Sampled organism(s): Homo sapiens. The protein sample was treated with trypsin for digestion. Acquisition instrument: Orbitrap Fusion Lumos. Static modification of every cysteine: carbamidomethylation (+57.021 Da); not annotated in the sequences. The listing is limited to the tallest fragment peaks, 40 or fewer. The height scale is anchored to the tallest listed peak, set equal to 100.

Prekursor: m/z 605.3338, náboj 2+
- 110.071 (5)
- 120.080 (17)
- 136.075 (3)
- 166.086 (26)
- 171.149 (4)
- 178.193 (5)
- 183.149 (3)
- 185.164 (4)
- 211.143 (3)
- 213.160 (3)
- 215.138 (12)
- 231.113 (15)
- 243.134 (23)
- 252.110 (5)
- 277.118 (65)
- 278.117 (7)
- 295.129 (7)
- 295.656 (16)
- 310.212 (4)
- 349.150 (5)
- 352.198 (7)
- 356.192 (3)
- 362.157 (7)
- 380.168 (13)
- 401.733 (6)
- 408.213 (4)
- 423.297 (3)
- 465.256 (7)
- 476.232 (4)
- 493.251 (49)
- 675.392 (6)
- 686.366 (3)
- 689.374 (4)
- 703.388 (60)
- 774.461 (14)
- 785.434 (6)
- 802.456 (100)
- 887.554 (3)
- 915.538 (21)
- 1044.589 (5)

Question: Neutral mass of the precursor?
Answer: First m/z − 1.00728, then × 2: 1208.653 Da.

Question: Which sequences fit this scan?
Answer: HNQLPLVIEF (confidence 99%)

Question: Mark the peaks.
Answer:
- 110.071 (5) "Imm-H"
- 120.080 (17) "Imm-F"
- 136.075 (3) "?"
- 166.086 (26) "y1+"
- 171.149 (4) "?"
- 178.193 (5) "?"
- 183.149 (3) "internal LP-CO"
- 185.164 (4) "internal LV-CO"
- 211.143 (3) "internal LP"
- 213.160 (3) "internal LV"
- 215.138 (12) "internal IE-CO"
- 231.113 (15) "?"
- 243.134 (23) "internal IE"
- 252.110 (5) "b2+"
- 277.118 (65) "y2-H2O+"
- 278.117 (7) "?"
- 295.129 (7) "y2+"
- 295.656 (16) "b5++"
- 310.212 (4) "internal PLV"
- 349.150 (5) "?"
- 352.198 (7) "b6++"
- 356.192 (3) "internal NQL"
- 362.157 (7) "b3-H2O+"
- 380.168 (13) "b3+"
- 401.733 (6) "b7++"
- 408.213 (4) "y3+"
- 423.297 (3) "internal LPLV"
- 465.256 (7) "a4+"
- 476.232 (4) "?"
- 493.251 (49) "b4+"
- 675.392 (6) "a6+"
- 686.366 (3) "b6-NH3+"
- 689.374 (4) "?"
- 703.388 (60) "b6+"
- 774.461 (14) "a7+"
- 785.434 (6) "b7-NH3+"
- 802.456 (100) "b7+"
- 887.554 (3) "?"
- 915.538 (21) "b8+"
- 1044.589 (5) "b9+"

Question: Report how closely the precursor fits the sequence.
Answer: The calculated m/z is 605.3350, so the error is -1.9 ppm.